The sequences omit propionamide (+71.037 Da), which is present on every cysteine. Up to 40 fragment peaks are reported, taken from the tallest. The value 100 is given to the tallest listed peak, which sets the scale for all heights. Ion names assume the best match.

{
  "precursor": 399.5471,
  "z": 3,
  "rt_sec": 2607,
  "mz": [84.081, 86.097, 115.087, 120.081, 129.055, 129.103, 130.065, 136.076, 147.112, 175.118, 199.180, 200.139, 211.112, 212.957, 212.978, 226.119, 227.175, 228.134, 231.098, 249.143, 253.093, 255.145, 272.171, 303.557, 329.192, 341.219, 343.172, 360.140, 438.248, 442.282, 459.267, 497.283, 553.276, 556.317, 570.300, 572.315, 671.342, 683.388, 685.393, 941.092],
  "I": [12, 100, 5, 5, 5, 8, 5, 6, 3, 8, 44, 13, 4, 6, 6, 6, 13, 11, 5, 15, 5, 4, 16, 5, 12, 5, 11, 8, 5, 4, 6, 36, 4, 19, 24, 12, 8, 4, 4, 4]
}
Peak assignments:
y1 +R 175.12
y2 +P 272.17
y4 +PQ 497.28
y4++ 249.14
b2 +NL 228.13
y2-NH3 255.15
a2 200.14
PQ internal 226.12
TE internal 231.10
TEE internal 360.14
immonium L/I 86.10
Sequences that fit:
- NLTEELPQPR: 0.90
Modifications: none
Formula: C51H85N15O18
Calculated mass: 1195.6197 Da
Mass error: -0.2 ppm
Cleavages seen: 4 of 9
Taxon: Bos taurus
Measured neutral mass: 1195.619 Da

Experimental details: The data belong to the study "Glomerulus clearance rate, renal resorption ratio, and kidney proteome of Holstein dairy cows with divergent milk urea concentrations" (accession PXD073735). The sample material stems from Bos taurus. The sample: strain: German Holstein; material: kidney cortex and medulla; medium: total mixed ration, 15% crude protein. Proteolysis: trypsin. Data were collected on Q Exactive HF.